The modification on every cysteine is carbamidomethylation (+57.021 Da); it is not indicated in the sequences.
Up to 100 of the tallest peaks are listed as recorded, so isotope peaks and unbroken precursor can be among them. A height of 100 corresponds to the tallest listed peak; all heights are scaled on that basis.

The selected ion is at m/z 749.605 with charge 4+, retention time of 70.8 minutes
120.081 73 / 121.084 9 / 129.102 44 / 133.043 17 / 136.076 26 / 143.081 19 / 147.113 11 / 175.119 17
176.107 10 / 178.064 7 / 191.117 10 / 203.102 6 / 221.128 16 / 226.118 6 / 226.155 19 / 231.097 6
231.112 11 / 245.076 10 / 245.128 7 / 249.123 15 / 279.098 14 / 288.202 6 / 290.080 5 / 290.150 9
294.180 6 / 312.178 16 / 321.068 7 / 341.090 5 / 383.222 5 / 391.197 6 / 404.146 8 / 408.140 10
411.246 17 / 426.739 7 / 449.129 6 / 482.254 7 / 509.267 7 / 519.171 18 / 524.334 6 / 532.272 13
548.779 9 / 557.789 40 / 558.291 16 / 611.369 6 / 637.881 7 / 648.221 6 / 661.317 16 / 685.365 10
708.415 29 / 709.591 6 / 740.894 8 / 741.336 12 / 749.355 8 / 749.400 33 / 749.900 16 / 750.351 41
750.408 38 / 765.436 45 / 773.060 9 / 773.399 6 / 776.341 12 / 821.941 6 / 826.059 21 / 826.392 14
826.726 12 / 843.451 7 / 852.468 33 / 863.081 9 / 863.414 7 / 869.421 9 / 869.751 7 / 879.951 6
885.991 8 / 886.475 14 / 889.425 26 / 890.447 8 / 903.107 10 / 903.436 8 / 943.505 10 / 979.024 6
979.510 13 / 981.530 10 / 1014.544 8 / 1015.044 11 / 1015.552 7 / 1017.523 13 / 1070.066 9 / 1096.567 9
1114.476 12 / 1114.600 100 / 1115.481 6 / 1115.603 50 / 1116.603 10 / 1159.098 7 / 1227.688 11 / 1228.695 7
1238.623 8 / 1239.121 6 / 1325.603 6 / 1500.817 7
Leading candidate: AAFTECCQAADKAACLLPKLDELRDE
Assignment confidence: 99%
Close rivals: none
Modified residues: only the fixed ones
Theoretical neutral mass: 2994.3885 Da
Protein: Albumin (ALB, P02768)
Interpreted peaks: 120.081 [immonium F] | 557.789 [y9++] | 889.425 [y7+] | 826.059 [y21+++] | 143.081 [b2+] | 133.043 [immonium C(cam)] | 558.291 [y9++ M+1] | 661.317 [y5+] | 826.392 [y21+++ M+1] | 532.272 [y4+] | 1017.523 [y8+] | 826.726 [y21+++ M+2] | 776.341 [y6+] | 1015.044 [y18++ M+1] | 245.076 [y2-H2O+] | 943.505 [y16++] | 1096.567 [y9-H2O+] | 121.084 [immonium F M+1] | 290.150 [b3+] | 548.779 [y9-H2O++] | 885.991 [y15++] | 1014.544 [y18++] | 1015.552 [y18++ M+2] | 509.267 [y8++] | 821.941 [y14++] | 391.197 [b4+] | 449.129 [int. CCQ] | 979.024 [y17++]

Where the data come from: This one is from Homo sapiens. Sample conditions: clinical group: histologically normal; time: fetal; material: gut; extract: basic reversed-phase peptide fractionation; method: basic reversed-phase fractionation, LTQ Orbitrap Elite; fraction: 24. Fragment ions were generated by HCD.